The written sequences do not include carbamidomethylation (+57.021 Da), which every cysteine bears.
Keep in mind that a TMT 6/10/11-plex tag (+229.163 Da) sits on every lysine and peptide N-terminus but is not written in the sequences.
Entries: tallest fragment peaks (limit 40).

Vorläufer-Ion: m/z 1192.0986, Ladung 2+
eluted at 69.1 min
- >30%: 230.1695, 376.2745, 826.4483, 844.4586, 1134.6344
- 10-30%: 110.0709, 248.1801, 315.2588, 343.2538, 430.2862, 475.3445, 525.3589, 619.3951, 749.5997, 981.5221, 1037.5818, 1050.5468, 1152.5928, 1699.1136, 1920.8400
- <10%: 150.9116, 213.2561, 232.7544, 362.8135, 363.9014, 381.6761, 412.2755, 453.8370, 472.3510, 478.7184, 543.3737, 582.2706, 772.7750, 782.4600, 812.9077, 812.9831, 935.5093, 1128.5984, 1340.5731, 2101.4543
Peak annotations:
- y(1), 376.2745
- y(2), 475.3445
- y(4), 619.3951
- y(5), 782.4600
- y(8), 1037.5818
- y(9), 1134.6344
- b(1), 343.2538
- b(2), 430.2862
- b(3), 543.3737
- b(6), 844.4586
- b(7), 981.5221
- b(2)-H2O, 412.2755
- b(3)-H2O, 525.3589
- b(6)-H2O, 826.4483
- b(8)-H3PO4, 1050.5468
- a(1), 315.2588
- imm H, 110.0709
- tag ion, 230.1695
Best match: LSLEGDHS(ph)TPPSAYGSVK (55%); or LSLEGDHST(ph)PPSAYGSVK (45%)
The doubt is over which residue is modified.
Observed mass: 2382.183 Da

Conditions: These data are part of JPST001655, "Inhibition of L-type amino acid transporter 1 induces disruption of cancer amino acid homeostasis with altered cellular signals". Sample species: Homo sapiens. The peptides result from digestion with trypsin. Acquired on Q Exactive.